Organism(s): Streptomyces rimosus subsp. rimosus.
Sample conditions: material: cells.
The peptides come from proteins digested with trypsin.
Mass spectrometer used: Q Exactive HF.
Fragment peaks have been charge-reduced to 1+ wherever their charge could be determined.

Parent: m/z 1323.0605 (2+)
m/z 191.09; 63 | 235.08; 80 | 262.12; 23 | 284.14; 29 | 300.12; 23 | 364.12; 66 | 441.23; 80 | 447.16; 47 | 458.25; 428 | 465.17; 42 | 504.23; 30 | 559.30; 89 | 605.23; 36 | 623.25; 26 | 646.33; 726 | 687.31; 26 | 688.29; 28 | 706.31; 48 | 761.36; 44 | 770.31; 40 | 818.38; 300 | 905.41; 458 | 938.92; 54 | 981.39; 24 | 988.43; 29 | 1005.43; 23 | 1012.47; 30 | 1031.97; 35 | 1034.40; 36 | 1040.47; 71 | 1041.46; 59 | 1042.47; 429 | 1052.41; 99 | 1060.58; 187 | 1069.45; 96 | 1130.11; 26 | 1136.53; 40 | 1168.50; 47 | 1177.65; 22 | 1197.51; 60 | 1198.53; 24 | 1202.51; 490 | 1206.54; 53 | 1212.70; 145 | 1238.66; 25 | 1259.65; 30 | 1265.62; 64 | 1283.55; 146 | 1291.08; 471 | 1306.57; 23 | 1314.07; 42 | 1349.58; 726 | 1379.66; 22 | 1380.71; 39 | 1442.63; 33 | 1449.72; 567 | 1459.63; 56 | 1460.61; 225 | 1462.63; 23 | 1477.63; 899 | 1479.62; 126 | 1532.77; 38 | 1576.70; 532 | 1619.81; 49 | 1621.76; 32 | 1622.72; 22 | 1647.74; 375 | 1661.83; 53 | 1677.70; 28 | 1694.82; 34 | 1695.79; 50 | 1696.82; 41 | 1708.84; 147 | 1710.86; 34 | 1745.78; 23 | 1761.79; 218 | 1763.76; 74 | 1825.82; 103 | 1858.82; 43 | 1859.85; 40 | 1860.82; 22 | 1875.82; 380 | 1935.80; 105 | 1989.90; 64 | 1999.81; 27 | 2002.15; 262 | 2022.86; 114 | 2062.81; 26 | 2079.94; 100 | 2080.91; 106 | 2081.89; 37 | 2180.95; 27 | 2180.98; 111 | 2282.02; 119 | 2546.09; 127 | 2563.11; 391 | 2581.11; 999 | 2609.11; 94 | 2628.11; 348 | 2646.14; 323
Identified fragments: 458.25 [y3], 559.30 [y4], 646.33 [y5], 761.36 [y6], 818.38 [y7], 905.41 [y8], 1042.47 [y9], 1202.51 [y10], 1349.58 [y11], 1477.63 [y12], 1576.70 [y13], 1647.74 [y14], 1761.79 [y15], 1875.82 [y16], 2022.86 [y17], 2079.94 [y18], 1040.47 [y18^2+], 2180.95 [y19], 2282.02 [y20], 235.08 [b2], 364.12 [b3], 465.17 [b4], 623.25 [b6], 770.31 [b7], 1168.50 [b11], 1999.81 [b18], 441.23 [y3-NH3], 1459.63 [y12-H2O], 1460.61 [y12-NH3], 1858.82 [y16-NH3], 1197.51 [y21-NH3^2+], 300.12 [b3-CH4SO], 447.16 [b4-H2O], 605.23 [b6-H2O], 706.31 [b7-CH4SO], 1005.43 [b10-CH4SO], 1052.41 [b10-NH3], 1763.76 [b16-CH4SO], 1935.80 [b18-CH4SO], 1291.08 [precursor-CH4SO^2+], 1314.07 [precursor-H2O^2+], 284.14 [internal PW]
Candidate: SM[+15.9949]ETTGFNNAVQFC[+57.0215]HSGDSTPWR (confidence 99%)
Modified residues: oxidation on M2 and carbamidomethylation on C14
Error: -0.2 ppm
Share of listed intensity explained: 59%
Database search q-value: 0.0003
Order not fixed by the main ion series: S1-M2, P21-R23